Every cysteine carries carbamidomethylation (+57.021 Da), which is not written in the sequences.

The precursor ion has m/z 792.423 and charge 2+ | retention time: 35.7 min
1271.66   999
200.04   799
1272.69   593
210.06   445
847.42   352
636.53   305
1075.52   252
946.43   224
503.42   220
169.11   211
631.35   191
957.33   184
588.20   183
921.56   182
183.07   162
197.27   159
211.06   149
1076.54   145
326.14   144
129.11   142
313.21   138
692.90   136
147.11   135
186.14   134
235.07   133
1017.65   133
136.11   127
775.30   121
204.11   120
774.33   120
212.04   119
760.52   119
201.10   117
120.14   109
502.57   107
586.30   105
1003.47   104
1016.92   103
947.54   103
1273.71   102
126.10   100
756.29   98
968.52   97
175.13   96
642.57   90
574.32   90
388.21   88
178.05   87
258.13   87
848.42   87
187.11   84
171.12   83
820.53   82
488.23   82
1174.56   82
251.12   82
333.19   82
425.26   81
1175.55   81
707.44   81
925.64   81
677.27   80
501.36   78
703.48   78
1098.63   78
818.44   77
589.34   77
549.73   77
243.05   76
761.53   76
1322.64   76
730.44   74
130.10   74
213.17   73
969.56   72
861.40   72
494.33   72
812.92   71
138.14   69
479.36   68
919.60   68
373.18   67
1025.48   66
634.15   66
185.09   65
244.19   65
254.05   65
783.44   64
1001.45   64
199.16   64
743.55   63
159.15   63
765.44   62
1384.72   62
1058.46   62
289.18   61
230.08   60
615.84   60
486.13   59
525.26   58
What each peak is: 175.13 y1, 333.19 y3, 503.42 y5, 574.32 y6, 631.35 y7, 760.52 y8, 847.42 y9, 946.43 y10, 1075.52 y11, 1174.56 y12, 1271.66 y13, 636.53 y13(2+), 1384.72 y14, 692.90 y14(2+), 200.04 b2, 313.21 b3, 258.13 y2-H2O, 1058.46 y11-NH3, 183.07 b2-NH3, 783.44 p-H2O(2+), 761.53 y8 M+1, 848.42 y9 M+1, 947.54 y10 M+1, 1076.54 y11 M+1, 1272.69 y13 M+1
First choice: AQIPVEVSEGAAVGTR 99%
Modified residues: none
Formula: C67H114N20O24
Cleavages seen: 12 of 15
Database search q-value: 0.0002
Taxon: Homo sapiens
Order not fixed by the main ion series: A1-Q2, A12-V13, G14-T15

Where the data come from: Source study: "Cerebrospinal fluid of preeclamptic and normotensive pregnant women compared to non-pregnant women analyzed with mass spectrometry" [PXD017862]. Taxonomy: Homo sapiens. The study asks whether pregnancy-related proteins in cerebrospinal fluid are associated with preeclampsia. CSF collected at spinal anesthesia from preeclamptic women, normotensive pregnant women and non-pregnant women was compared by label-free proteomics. Sample details: material: cerebrospinal fluid; clinical group: preeclampsia. Proteins were cut into peptides with trypsin. Run on Orbitrap Fusion Lumos. Expect fragment mass errors of up to 0.5 m/z.